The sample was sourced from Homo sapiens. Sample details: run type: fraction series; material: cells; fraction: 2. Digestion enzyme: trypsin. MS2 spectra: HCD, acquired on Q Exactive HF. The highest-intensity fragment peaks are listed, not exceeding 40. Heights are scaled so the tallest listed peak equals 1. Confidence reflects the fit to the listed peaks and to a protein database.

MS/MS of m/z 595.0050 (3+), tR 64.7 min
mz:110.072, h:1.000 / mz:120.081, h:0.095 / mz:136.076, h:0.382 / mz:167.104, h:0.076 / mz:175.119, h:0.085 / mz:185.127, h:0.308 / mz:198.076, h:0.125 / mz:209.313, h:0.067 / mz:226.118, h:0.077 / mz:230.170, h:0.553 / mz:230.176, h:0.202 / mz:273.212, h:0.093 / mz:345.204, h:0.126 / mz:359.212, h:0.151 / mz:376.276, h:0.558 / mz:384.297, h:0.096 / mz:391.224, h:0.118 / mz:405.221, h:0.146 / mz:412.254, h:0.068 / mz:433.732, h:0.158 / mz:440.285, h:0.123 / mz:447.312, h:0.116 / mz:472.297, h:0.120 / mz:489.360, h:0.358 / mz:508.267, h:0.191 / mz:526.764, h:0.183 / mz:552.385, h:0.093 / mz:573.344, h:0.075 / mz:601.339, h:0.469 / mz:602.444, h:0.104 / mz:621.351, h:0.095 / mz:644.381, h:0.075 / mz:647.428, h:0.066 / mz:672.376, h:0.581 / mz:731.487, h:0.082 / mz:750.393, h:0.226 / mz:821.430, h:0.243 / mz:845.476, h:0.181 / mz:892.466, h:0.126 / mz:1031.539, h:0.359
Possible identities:
1) (tmt)-ELQ(deam)AHGADELLK(tmt): 99%
Formula: C73[13C]8H133N17[15N]2O25
Calculated monoisotopic mass: 1781.9929 Da
Error: +0.1 ppm
Share of listed intensity explained: 55%
Backbone bonds with an ion: 10 of 11
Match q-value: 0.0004
Neutral mass: 1781.993 Da
Residues whose order the peaks leave open: A7-D8
Fragment annotation:
110.07	immonium H
230.17	tag ion
359.21	b(1)
376.28	y(1)
405.22	b(5)²⁺
433.73	b(6)²⁺
472.30	b(2)
489.36	y(2)
526.76	b(8)²⁺
573.34	a(3)
601.34	b(3)
602.44	y(3)
644.38	a(4)
672.38	b(4)
731.49	y(4)